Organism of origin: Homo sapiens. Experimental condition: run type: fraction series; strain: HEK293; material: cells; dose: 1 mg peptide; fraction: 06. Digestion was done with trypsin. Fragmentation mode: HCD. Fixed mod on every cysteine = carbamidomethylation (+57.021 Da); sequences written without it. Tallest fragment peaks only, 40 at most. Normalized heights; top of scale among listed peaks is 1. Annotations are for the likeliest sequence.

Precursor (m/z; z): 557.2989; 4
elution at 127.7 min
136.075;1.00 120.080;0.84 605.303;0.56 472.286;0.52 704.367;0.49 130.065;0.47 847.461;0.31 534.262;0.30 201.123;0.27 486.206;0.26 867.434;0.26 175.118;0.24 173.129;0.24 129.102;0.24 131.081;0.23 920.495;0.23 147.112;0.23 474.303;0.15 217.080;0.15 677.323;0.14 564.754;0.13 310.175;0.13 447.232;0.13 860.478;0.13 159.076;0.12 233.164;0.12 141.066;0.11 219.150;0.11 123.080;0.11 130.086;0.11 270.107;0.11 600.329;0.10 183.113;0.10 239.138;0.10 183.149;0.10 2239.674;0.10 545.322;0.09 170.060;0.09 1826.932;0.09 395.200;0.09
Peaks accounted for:
120.080: F immonium
129.102: y1-H2O
130.086: y1-NH3
131.081: a2
136.075: Y immonium
141.066: b2-H2O
147.112: y1
159.076: b2
217.080: internal-SE
270.107: b3-H2O
310.175: y2
395.200: internal-VASH
447.232: y3
534.262: b5
605.303: y5
704.367: y6
867.434: y7
920.495: y15++
Potential peptides:
#1 ASEVFLQRLMALYVASHYK, 99%
PTMs: none
Chemical formula: C103H160N26O27S
Calculated monoisotopic mass: 2225.1667 Da
Precursor error: -0.1 ppm
Matched intensity: 57%
Source protein: RNA cytidine acetyltransferase (NAT10, Q9H0A0)
Taxon: Homo sapiens
Precursor neutral mass: 2225.166 Da